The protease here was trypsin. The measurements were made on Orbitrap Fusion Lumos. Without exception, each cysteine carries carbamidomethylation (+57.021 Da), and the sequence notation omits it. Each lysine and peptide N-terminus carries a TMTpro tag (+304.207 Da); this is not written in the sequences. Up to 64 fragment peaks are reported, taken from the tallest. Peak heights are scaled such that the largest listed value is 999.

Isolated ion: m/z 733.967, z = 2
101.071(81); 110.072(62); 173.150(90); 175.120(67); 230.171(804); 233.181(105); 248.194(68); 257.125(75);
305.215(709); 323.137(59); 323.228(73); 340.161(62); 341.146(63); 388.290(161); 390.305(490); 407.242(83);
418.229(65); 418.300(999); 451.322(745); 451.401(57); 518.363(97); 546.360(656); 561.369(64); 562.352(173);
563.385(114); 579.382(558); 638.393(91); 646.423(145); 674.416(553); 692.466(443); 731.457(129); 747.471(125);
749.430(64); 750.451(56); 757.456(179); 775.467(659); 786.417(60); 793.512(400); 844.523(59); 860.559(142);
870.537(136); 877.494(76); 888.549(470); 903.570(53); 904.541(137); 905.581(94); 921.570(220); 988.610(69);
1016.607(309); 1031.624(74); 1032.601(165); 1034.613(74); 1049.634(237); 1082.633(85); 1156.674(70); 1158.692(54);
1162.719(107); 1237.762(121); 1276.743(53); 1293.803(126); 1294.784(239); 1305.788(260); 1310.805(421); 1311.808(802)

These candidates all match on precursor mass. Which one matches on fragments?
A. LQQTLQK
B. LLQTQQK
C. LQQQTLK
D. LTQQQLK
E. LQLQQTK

Choice A, LQQTLQK. Matching b and y ions: 12 for A, 6 for B, 8 for C, 6 for D and 6 for E.

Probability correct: 0.99
Interpreted peaks: imm(Q) 101.07; internal QQ 257.13; whole tag 305.22; a1 390.31; b1 418.30; y1 451.32; a2 518.36; b2 546.36; y2-H2O 561.37; y2-NH3 562.35; y2 579.38; a3 646.42; b3 674.42; y3 692.47; a4 747.47; b4-H2O 757.46; b4 775.47; y4 793.51; a5 860.56; b5-H2O 870.54; b5 888.55; y5-H2O 903.57; y5-NH3 904.54; y5 921.57; a6 988.61; b6 1016.61; y6-H2O 1031.62; y6-NH3 1032.60; y6 1049.63